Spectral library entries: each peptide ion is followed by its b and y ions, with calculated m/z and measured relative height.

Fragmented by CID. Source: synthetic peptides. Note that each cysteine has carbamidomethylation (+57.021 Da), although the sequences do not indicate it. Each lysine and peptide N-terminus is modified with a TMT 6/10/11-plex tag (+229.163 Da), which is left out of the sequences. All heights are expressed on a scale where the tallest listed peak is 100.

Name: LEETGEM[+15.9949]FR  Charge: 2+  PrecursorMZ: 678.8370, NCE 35
[472.297, 100] <b(2)>;
[601.339, 100] <b(3)>;
[888.451, 100] <b(6)>;
[756.334, 50] <y(6)>

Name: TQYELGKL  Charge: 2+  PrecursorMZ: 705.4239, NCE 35
[639.877, 100] <b(7)^2>;
[659.465, 38] <y(4)>;
[751.382, 35] <b(4)>;
[546.381, 30] <y(3)>;
[951.571, 25] <y(6)>;
[788.508, 19] <y(5)>;
[459.276, 18] <b(2)>;
[864.466, 18] <b(5)>;
[1079.630, 17] <y(7)>;
[622.340, 15] <b(3)>;
[331.218, 11] <b(1)>;
[489.360, 7] <y(2)>;
[921.488, 7] <b(6)>;
[330.236, 4] <y(4)^2>;
[476.289, 2] <y(6)^2>;
[540.319, 2] <y(7)^2>

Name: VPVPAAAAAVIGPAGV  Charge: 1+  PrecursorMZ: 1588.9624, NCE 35
[1189.751, 100] <b(11)>;
[1076.667, 98] <b(10)>;
[977.598, 62] <b(9)>;
[1246.772, 47] <b(12)>;
[906.561, 27] <b(8)>;
[835.524, 18] <b(7)>;
[764.487, 11] <b(6)>;
[1414.862, 11] <b(14)>;
[525.360, 9] <b(3)>;
[693.450, 8] <b(5)>;
[1471.883, 8] <b(15)>;
[1260.731, 5] <y(15)>;
[1064.610, 4] <y(13)>

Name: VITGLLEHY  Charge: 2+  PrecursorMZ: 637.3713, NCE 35
[955.603, 100] <b(7)>;
[546.834, 71] <b(8)^2>;
[826.560, 28] <b(6)>;
[713.476, 26] <b(5)>;
[319.140, 22] <y(2)>;
[600.392, 5] <b(4)>;
[329.239, 4] <b(1)>;
[448.183, 4] <y(3)>;
[561.267, 4] <y(4)>;
[442.323, 3] <b(2)>;
[945.504, 3] <y(8)>;
[543.370, 2] <b(3)>;
[832.420, 2] <y(7)>;
[731.372, 1] <y(6)>

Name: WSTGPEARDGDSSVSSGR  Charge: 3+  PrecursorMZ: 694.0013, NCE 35
[597.279, 100] <y(12)^2>;
[679.337, 87] <y(7)>;
[887.446, 76] <b(6)>;
[701.333, 51] <b(11)^2>;
[615.309, 33] <b(9)^2>;
[832.877, 30] <y(17)^2>;
[661.351, 25] <b(4)>;
[851.385, 22] <y(9)>;
[953.442, 20] <b(17)^2>;
[966.412, 14] <y(10)>;
[788.365, 13] <b(13)^2>;
[837.900, 13] <b(14)^2>;
[789.361, 12] <y(16)^2>;
[416.250, 10] <b(1)>;
[557.796, 10] <b(8)^2>;
[881.416, 10] <b(15)^2>;
[738.837, 9] <y(15)^2>;
[604.329, 8] <b(3)>;
[503.282, 7] <b(2)>;
[643.820, 7] <b(10)^2>;
[924.932, 7] <b(16)^2>;
[592.305, 6] <y(6)>;
[958.483, 6] <b(7)>;
[406.204, 5] <y(4)>;
[505.273, 4] <y(5)>;
[710.327, 4] <y(14)^2>;
[794.364, 3] <y(8)>;
[319.172, 2] <y(3)>;
[561.760, 2] <y(11)^2>;
[758.403, 2] <b(5)>;
[744.849, 1] <b(12)^2>

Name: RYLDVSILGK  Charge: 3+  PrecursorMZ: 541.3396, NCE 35
[389.226, 100] <b(4)^2>;
[433.297, 72] <y(2)>;
[595.361, 64] <b(8)^2>;
[845.566, 18] <y(6)>;
[482.277, 17] <b(6)^2>;
[546.381, 16] <y(3)>;
[376.276, 9] <y(1)>;
[623.871, 7] <b(9)^2>;
[963.546, 7] <b(6)>;
[659.465, 6] <y(4)>;
[746.497, 6] <y(5)>;
[1076.630, 5] <b(7)>;
[438.761, 4] <b(5)^2>;
[273.694, 3] <y(3)^2>;
[480.800, 3] <y(7)^2>;
[386.271, 2] <b(1)>;
[662.419, 2] <b(3)>;
[777.446, 2] <b(4)>;
[876.514, 2] <b(5)>;
[275.171, 1] <b(2)^2>;
[330.236, 1] <y(4)^2>

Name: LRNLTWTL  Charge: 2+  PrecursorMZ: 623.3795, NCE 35
[557.832, 100] <b(7)^2>;
[507.308, 56] <b(6)^2>;
[827.530, 24] <b(5)>;
[1013.609, 24] <b(6)>;
[414.269, 15] <b(5)^2>;
[613.398, 12] <b(3)>;
[499.355, 10] <b(2)>;
[233.150, 9] <y(2)>;
[726.482, 8] <b(4)>;
[903.505, 7] <y(7)>;
[343.254, 5] <b(1)>;
[363.745, 5] <b(4)^2>;
[1114.657, 4] <b(7)>;
[419.229, 3] <y(3)>;
[520.277, 1] <y(4)>